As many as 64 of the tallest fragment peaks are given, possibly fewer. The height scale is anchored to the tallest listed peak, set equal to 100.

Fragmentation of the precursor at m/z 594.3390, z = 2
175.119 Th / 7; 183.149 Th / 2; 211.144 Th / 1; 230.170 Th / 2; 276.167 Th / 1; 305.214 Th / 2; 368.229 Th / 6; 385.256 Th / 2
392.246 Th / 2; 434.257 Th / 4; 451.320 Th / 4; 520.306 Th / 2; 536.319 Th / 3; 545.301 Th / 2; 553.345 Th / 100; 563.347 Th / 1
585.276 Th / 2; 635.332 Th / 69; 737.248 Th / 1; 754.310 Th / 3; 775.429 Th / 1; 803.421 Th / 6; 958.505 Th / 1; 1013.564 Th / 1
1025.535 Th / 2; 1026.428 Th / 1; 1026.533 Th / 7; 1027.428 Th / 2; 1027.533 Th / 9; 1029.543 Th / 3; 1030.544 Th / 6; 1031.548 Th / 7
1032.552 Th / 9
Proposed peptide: (tmtpro)-SQDPAPIR - good
PTMs: a TMTpro tag on the N-terminus; Formula: C45[13C]7H87N13[15N]2O16; Calculated monoisotopic mass: 1186.6631 Da; Share of listed intensity explained: 76%; Cleavages seen: 5 of 7; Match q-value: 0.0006; From protein: Propionyl-CoA carboxylase beta chain, mitochondrial (Pccb, Q99MN9); Protein positions: 284-291; Organism: Mus musculus; Measured neutral mass: 1186.663 Da; Termini: one end was not made by the enzyme
Peak labels:
- 175.119: y1+
- 183.149: internal PI-CO
- 211.144: internal PI
- 305.214: cleaved tag
- 368.229: y3-NH3+
- 385.256: y3+
- 392.246: b1+
- 520.306: b2+
- 536.319: y5-NH3+
- 553.345: y5+
- 635.332: b3+
- 775.429: a5+
- 803.421: b5+
- 1013.564: b7+

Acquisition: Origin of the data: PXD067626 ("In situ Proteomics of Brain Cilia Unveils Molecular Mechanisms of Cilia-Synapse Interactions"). Sample species: Mus musculus. Proximity biotinylation with an Arl13b-TurboID knock-in mouse was used to map the proteome of primary cilia in brain and compare it with kidney cilia. Streptavidin-enriched biotinylated proteins from TurboID and control tissues were quantified by multiplexed TMTpro proteomics after high-pH fractionation. The digest was prepared with trypsin. These are HCD spectra.